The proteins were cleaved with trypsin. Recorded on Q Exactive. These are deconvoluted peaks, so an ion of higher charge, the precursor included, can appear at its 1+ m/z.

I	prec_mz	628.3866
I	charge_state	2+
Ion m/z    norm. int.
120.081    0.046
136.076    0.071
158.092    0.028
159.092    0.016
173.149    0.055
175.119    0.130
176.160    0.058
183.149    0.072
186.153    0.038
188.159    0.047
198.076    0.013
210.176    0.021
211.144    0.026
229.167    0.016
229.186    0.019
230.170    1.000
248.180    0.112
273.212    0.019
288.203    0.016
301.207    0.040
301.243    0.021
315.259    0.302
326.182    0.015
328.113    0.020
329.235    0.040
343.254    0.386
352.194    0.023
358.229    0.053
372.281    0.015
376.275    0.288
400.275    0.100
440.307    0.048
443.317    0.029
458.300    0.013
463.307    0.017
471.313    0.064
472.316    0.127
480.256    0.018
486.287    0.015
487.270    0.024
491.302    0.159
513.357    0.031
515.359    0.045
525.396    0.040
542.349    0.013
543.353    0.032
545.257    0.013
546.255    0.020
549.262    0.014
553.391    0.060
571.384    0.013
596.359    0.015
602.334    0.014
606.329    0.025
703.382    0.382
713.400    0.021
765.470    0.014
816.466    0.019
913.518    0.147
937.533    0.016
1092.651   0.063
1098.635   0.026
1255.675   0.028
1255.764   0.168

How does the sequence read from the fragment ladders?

The precursor at m/z 628.3866 with charge 2+ has a neutral mass of 1254.759 Da.

From a start of water plus a proton (19.018), the y ions read from the C-terminal end:
y1 376.275: +357.257 = K(+229.16)
y2 491.302: +115.027 = D
y3 606.329: +115.027 = D
y4 703.382: +97.053 = P
y5 816.466: +113.084 = L/I
y6 913.518: +97.052 = P
From the final y ion to the whole peptide (MH+): 342.25 = L/I with the terminal +229.16

b series from the N-terminal end, starting value H+ (1.007):
b1 343.254: +342.247 = L/I with the terminal +229.16
b2 440.307: +97.053 = P
b3 553.391: +113.084 = L/I
b5 765.470: +212.079 = a gap that may be D + P (this step gives no order)
Between the last b ion and the whole peptide (MH+ - H2O): 472.29 = a gap that may be D + K(+229.16) (this step gives no order)

The match is the peptide [+229.1629]-IPLPDDK[+229.1629]. Its calculated mass is 1254.759 Da. The ladders do not distinguish L from I.

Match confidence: 0.99
Assigned peaks:
376.275 → y1
491.302 → y2
606.329 → y3
703.382 → y4
352.194 → y4^2
816.466 → y5
913.518 → y6
343.254 → b1
440.307 → b2
553.391 → b3
765.470 → b5
315.259 → a1
525.396 → a3
1255.764 → prec
328.113 → internal-PDD
230.170 → tag ion